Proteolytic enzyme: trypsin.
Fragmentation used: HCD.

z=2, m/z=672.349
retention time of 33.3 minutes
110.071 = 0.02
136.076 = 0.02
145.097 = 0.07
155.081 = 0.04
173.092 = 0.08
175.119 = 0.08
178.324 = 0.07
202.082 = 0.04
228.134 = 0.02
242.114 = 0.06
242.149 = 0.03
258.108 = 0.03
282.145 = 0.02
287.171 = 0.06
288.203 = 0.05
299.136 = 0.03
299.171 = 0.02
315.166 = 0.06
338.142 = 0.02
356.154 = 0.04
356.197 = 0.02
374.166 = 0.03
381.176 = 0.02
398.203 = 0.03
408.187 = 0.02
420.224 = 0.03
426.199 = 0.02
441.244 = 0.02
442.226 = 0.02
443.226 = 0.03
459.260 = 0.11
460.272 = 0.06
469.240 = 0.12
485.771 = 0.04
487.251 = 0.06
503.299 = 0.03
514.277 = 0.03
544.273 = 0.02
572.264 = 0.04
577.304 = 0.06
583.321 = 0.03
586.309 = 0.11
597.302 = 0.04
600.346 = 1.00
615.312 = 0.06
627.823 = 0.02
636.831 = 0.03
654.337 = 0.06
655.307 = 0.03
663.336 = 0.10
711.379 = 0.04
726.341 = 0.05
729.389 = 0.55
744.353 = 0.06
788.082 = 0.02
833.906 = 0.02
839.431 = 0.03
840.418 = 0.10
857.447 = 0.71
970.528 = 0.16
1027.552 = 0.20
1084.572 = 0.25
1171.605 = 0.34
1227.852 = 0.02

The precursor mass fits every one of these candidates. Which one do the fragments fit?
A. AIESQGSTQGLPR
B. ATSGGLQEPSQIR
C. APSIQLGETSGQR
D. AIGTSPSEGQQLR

ATSGGLQEPSQIR (B). Matching b and y ions: 2 for A, 19 for B, 2 for C and 4 for D.

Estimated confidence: confident, 99%
Identified fragments: 145.097 [a2] | 155.081 [b2-H2O] | 173.092 [b2] | 175.119 [y1] | 202.082 [internal SGG] | 228.134 [internal GGL] | 242.114 [b3-H2O] | 242.149 [internal LQ] | 258.108 [internal QE] | 288.203 [y2] | 299.136 [b4-H2O] | 299.171 [internal GLQ] | 315.166 [internal SGGL] | 356.154 [b5-H2O] | 356.197 [y6-H2O++] | 374.166 [b5] | 420.224 [y7-H2O++] | 469.240 [b6-H2O] | 485.771 [y8++] | 487.251 [b6] | 503.299 [y4] | 514.277 [y9++] | 577.304 [y11-H2O++] | 583.321 [y5-NH3] | 586.309 [y11++] | 597.302 [b7-H2O] | 600.346 [y5] | 615.312 [b7] | 627.823 [y12-H2O++] | 636.831 [y12++] | 711.379 [y6-H2O] | 726.341 [b8-H2O] | 729.389 [y6] | 744.353 [b8] | 839.431 [y7-H2O] | 840.418 [y7-NH3] | 857.447 [y7] | 970.528 [y8] | 1027.552 [y9] | 1084.572 [y10] | 1171.605 [y11]